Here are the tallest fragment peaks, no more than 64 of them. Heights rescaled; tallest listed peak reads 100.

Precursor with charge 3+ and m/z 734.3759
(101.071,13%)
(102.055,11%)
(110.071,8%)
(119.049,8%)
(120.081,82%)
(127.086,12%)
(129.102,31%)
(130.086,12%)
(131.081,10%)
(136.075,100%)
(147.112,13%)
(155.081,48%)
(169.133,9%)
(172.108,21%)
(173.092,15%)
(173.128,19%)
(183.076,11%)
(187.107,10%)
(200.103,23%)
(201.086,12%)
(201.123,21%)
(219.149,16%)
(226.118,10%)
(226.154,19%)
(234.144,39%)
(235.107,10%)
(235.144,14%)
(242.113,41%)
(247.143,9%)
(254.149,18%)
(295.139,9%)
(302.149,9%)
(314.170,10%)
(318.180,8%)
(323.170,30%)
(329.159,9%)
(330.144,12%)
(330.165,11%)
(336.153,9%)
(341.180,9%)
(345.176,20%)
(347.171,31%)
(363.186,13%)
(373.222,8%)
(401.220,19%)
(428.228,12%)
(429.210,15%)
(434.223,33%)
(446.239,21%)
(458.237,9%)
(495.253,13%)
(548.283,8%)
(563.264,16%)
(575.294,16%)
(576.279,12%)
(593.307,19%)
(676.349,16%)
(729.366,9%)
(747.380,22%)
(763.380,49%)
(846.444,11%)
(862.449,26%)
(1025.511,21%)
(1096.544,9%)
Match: QAFVFPGVSATAYVSLEAESK
Posterior probability: 0.99
Chemical formula: C101H153N23O32
Calculated mass: 2200.1052 Da
Intensity explained: 84%
Bond coverage: 16 of 20
Protein: C-reactive protein (Crp, P48199)
Protein positions: 26-46
Species: Rattus norvegicus
Assignments: [(136.075, "imm(Y)"), (120.081, "imm(F)"), (763.380, "y7"), (155.081, "internal PG"), (234.144, "y2"), (434.223, "y4"), (129.102, "y1-18"), (347.171, "b3"), (862.449, "y8"), (200.103, "b2"), (747.380, "b7"), (1025.511, "y9"), (446.239, "b4"), (201.123, "internal SL"), (172.108, "a2"), (345.176, "y3-18"), (173.128, "internal SL-28"), (401.220, "internal VFPG"), (593.307, "b5"), (254.149, "internal PGV"), (563.264, "y5"), (575.294, "b5-18"), (219.149, "internal FV-28"), (676.349, "y6"), (173.092, "y3-18(2+)"), (429.210, "b4-17"), (147.112, "y1"), (363.186, "y3"), (101.071, "a1"), (576.279, "b5-17"), (201.086, "internal EA"), (330.144, "b3-17"), (428.228, "b4-18"), (130.086, "y1-17"), (127.086, "internal PG-28"), (330.165, "y6-17(2+)"), (183.076, "b2-17"), (846.444, "b8"), (102.055, "imm(E)"), (187.107, "internal VS"), (314.170, "internal LEA"), (235.107, "internal AY"), (329.159, "b3-18"), (247.143, "internal FV"), (341.180, "internal PGVS"), (336.153, "internal TAY"), (302.149, "internal FPG"), (1096.544, "y10"), (729.366, "b7-18"), (318.180, "internal AFV")]

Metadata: The sample analysed here came from Rattus norvegicus. Sample conditions: method: nanoLC-MS/MS, data-dependent acquisition, label-free. Digestion protease: trypsin.